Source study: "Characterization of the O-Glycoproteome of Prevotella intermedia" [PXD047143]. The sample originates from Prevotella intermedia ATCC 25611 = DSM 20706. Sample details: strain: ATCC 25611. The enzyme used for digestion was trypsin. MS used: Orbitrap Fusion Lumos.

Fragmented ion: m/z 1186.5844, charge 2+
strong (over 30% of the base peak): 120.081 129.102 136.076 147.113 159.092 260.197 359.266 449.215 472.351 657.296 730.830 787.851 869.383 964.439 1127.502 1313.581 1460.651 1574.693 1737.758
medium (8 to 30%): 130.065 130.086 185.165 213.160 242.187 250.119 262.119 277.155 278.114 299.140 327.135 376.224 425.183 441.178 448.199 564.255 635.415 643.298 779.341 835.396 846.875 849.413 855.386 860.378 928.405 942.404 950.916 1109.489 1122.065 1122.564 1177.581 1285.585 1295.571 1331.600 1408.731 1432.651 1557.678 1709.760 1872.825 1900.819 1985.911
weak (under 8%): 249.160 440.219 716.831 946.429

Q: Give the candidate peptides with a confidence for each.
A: EYRPTTTDYWFNYYLVLK
ID confidence: 0.99

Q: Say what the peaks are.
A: 964.439 b8, 869.383 b13^2+, 1127.502 b9, 136.076 immonium Y, 1313.581 b10, 260.197 y2, 159.092 immonium W, 1574.693 b12, 147.113 y1, 787.851 b12^2+, 657.296 b10^2+, 359.266 y3, 1460.651 b11, 730.830 b11^2+, 449.215 b3, 1737.758 b13, 472.351 y4, 129.102 y1-H2O, 120.081 immonium F, 262.119 internal FN, 635.415 y5, 1900.819 b14, 1432.651 a11, 860.378 b13-H2O^2+, 1709.760 a13, 1285.585 a10, 130.086 y1-NH3, 277.155 internal YL, 441.178 internal NYY, 1872.825 a14, 425.183 internal FNY, 1122.564 y17^2+ isotope, 185.165 internal LV-CO, 950.916 b14^2+, 327.135 internal YY, 278.114 internal NY, 448.199 internal WFN, 250.119 internal NY-CO, 242.187 y2-H2O, 1109.489 b9-H2O, 213.160 internal LV, 1177.581 p-H2O^2+, 779.341 b12-NH3^2+, 299.140 internal YY-CO, 564.255 b9^2+, 1122.065 y17^2+, 1295.571 b10-H2O, 1408.731 y10, 1557.678 b12-NH3, 376.224 internal YLV, 849.413 b7, 942.404 b14-NH3^2+, 249.160 internal YL-CO, 946.429 b8-H2O, 440.219 internal YYL

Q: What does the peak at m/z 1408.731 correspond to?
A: m/z 1408.731 = y10; the last 10 residues (YWFNYYLVLK), charge 1+.